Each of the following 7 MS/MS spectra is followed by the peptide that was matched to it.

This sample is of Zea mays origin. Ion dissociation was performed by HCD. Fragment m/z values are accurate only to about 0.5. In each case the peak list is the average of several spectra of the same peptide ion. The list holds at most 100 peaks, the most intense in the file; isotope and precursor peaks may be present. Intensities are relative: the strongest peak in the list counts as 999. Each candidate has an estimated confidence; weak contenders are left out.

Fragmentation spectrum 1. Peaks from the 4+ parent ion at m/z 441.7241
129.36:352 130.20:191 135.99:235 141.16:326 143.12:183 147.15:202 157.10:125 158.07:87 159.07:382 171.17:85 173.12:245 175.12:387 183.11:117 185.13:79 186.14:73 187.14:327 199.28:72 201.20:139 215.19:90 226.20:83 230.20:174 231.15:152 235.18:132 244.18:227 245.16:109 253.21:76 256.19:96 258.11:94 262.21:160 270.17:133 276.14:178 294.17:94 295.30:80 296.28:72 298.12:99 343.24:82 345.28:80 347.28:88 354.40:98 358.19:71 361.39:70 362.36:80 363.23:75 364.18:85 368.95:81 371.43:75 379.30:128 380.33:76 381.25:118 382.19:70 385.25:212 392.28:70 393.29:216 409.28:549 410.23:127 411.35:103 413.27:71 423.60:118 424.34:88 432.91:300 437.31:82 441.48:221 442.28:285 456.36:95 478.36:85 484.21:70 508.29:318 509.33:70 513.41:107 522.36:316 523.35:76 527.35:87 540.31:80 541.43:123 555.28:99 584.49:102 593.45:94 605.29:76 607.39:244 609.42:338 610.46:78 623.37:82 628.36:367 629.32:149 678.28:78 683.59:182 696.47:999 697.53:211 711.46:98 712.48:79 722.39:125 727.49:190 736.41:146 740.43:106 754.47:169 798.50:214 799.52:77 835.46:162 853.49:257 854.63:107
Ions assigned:
147.15 → y1 +K
244.18 → y2 +P
381.25 → y3 +H
541.43 → y4 +C[Carbamidomethyl]
628.36 → y5 +S
727.49 → y6 +V
798.50 → y7 +A
456.36 → y8++ +I
508.29 → y14+++
437.31 → b4
754.47 → b7 +TDT
853.49 → b8 +V
736.41 → b7-H2O
835.46 → b8-H2O
215.19 → a2
629.32 → y5 isotope
799.52 → y7 isotope
854.63 → b8 isotope
Match: LEGHTDTVIAVSC[Carbamidomethyl]HPK (99%)

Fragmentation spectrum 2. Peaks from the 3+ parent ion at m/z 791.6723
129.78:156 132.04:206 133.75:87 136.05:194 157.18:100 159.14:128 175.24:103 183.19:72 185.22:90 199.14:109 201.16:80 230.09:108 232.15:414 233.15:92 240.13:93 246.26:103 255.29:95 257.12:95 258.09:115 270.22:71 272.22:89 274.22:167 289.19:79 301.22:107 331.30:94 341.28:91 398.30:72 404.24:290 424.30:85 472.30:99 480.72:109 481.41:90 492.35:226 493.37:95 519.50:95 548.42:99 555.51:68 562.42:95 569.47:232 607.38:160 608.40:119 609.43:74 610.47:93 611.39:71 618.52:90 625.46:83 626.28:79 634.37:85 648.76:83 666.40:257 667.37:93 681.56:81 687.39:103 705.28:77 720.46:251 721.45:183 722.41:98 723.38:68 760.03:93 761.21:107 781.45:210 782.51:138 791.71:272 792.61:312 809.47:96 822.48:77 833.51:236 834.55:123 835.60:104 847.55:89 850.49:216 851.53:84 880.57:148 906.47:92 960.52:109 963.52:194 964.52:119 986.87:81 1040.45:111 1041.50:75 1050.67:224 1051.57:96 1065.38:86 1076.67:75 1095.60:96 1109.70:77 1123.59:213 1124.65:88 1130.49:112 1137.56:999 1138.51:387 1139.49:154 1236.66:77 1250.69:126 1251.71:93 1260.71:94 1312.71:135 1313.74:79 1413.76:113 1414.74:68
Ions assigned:
175.24 → y1 +R
232.15 → y2 +G
404.24 → y4 +GD
666.40 → y6 +FD
781.45 → y7 +D
880.57 → y8 +V
1040.45 → y9 +C[Carbamidomethyl]
1137.56 → y10 +P
569.47 → y10++
1250.69 → y11 +I
1413.76 → y12 +Y
1050.67 → y19++
1130.49 → y20++ +C[Carbamidomethyl]
274.22 → b2 +LC[Carbamidomethyl]
331.30 → b3 +G
960.52 → b9
1123.59 → b10 +Y
562.42 → b10++
1236.66 → b11 +I
157.18 → y1-H2O
246.26 → a2
136.05 → immonium Y
782.51 → y7 isotope
1124.65 → b10 isotope
1138.51 → y10 isotope
1251.71 → y11 isotope
1414.74 → y12 isotope
Match: LC[Carbamidomethyl]GANSGYHYIPC[Carbamidomethyl]VDFDGDGR (99%)

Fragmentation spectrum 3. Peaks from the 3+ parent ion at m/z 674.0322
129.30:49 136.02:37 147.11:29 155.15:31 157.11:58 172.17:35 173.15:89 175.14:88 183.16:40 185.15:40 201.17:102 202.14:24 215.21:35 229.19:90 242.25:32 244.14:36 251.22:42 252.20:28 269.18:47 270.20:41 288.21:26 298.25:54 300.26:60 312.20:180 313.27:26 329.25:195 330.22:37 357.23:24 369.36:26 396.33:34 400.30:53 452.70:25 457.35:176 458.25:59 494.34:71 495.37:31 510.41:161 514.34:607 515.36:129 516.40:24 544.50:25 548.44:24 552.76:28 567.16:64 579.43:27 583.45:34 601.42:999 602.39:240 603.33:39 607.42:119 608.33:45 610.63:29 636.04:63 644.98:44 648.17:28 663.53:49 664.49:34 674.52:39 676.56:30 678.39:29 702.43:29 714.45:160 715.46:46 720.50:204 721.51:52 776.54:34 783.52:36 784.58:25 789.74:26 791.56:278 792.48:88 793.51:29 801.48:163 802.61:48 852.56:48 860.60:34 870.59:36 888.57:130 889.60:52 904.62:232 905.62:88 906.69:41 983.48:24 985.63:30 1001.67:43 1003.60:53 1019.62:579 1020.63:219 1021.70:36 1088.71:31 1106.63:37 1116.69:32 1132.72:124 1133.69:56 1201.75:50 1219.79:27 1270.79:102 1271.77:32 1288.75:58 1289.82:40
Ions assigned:
175.14 → y1 +R
329.25 → y3 +PG
400.30 → y4 +A
457.35 → y5 +G
229.19 → y5++
514.34 → y6 +G
601.42 → y7 +S
714.45 → y8 +L
801.48 → y9 +S
888.57 → y10 +S
1116.69 → y12 +DL
173.15 → b2 +N[Deamidated]G
244.14 → b3 +A
357.23 → b4 +I
494.34 → b5 +H
607.42 → b6 +L
720.50 → b7 +L
791.56 → b8 +A
904.62 → b9 +L
1019.62 → b10 +D
510.41 → b10++
1132.72 → b11 +L
1219.79 → b12 +S
215.21 → y2-NH3
312.20 → y3-NH3
783.52 → y9-H2O
155.15 → b2-H2O
1201.75 → b12-H2O
1288.75 → b13-H2O
458.25 → y5 isotope
495.37 → b5 isotope
515.36 → y6 isotope
602.39 → y7 isotope
608.33 → b6 isotope
715.46 → y8 isotope
721.51 → b7 isotope
792.48 → b8 isotope
802.61 → y9 isotope
889.60 → y10 isotope
905.62 → b9 isotope
1020.63 → b10 isotope
1133.69 → b11 isotope
1289.82 → b13-H2O isotope
Match: N[Deamidated]GAIHLLALDLSSLSGGAPGR (99%)

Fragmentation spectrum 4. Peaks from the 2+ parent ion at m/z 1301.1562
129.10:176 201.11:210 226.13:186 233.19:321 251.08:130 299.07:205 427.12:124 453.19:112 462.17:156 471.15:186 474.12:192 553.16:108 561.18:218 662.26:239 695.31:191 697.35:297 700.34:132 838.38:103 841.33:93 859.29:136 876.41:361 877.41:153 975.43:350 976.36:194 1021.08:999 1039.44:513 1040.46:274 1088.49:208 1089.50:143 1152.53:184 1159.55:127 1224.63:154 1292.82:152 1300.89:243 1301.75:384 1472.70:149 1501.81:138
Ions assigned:
662.26 → y5
876.41 → y7 +DV
1039.44 → y8 +Y
1152.53 → y9 +I
1021.08 → y19++
474.12 → b4
561.18 → b5 +S
859.29 → b9
697.35 → b7-H2O
841.33 → b9-H2O
233.19 → a2
1292.82 → parent-NH3++
877.41 → y7 isotope
1040.46 → y8 isotope
Match: LFVNSPGGSLSATM[Oxidation]AIYDVM[Oxidation]QLVR (90%)

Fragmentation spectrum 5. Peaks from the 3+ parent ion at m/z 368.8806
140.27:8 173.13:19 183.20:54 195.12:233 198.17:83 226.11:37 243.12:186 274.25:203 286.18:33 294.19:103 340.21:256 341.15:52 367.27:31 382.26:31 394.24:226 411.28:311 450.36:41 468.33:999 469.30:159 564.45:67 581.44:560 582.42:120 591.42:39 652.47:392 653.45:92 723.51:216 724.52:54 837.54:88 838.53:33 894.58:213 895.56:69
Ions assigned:
274.25 → y2 +VR
411.28 → y3 +H
468.33 → y4 +G
581.44 → y5 +I
652.47 → y6 +A
723.51 → y7 +A
837.54 → y8 +N
894.58 → y9 +G
382.26 → b4
394.24 → y3-NH3
450.36 → y4-H2O
564.45 → y5-NH3
183.20 → a2
469.30 → y4 isotope
582.42 → y5 isotope
653.45 → y6 isotope
724.52 → y7 isotope
838.53 → y8 isotope
895.56 → y9 isotope
Match: LPGNAAIGHVR (99%)

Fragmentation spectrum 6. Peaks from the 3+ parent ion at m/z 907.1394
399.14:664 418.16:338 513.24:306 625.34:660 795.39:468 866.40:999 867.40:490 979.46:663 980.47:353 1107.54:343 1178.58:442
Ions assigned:
418.16 → y4
795.39 → y7 +ETF
866.40 → y8 +A
979.46 → y9 +L
1107.54 → y10 +Q
1178.58 → y11 +A
625.34 → b6
867.40 → y8 isotope
980.47 → y9 isotope
Match: LDALVIIGGVTSN[Deamidated]TDAAQLAETFAEAK (90%)

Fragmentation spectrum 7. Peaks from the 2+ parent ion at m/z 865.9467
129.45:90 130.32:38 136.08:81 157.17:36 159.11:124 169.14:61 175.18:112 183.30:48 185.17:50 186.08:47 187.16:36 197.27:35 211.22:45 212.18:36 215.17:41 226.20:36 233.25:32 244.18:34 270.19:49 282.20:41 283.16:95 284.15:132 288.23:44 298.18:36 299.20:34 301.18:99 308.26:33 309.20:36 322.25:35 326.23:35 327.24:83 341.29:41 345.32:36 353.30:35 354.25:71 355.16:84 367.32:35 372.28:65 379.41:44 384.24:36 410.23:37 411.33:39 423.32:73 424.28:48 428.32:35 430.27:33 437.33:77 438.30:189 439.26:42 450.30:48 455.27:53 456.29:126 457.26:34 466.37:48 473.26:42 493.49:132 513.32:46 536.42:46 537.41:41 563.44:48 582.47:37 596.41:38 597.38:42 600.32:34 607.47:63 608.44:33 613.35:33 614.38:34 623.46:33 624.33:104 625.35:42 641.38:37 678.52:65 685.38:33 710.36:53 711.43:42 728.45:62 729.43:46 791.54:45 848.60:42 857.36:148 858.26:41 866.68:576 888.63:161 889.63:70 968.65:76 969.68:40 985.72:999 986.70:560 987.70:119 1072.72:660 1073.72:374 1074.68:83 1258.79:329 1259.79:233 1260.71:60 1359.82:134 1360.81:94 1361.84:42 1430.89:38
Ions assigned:
175.18 → y1 +R
322.25 → y2 +F
423.32 → y3 +T
536.42 → y4 +I
607.47 → y5 +A
678.52 → y6 +A
791.54 → y7 +L
888.63 → y8 +P
985.72 → y9 +P
493.49 → y9++
1072.72 → y10 +S
1258.79 → y11 +W
1359.82 → y12 +T
1430.89 → y13 +A
301.18 → b3 +QGD
372.28 → b4 +A
473.26 → b5 +T
157.17 → y1-H2O
968.65 → y9-NH3
169.14 → b2-NH3
283.16 → b3-H2O
284.15 → b3-NH3
354.25 → b4-H2O
355.16 → b4-NH3
455.27 → b5-H2O
456.29 → b5-NH3
641.38 → b6-H2O
728.45 → b7-H2O
857.36 → parent-H2O++
159.11 → immonium W
457.26 → b5-NH3 isotope
608.44 → y5 isotope
889.63 → y8 isotope
969.68 → y9-NH3 isotope
986.70 → y9 isotope
1073.72 → y10 isotope
1259.79 → y11 isotope
1360.81 → y12 isotope
Match: QGDATWSPPLAAITFR (99%)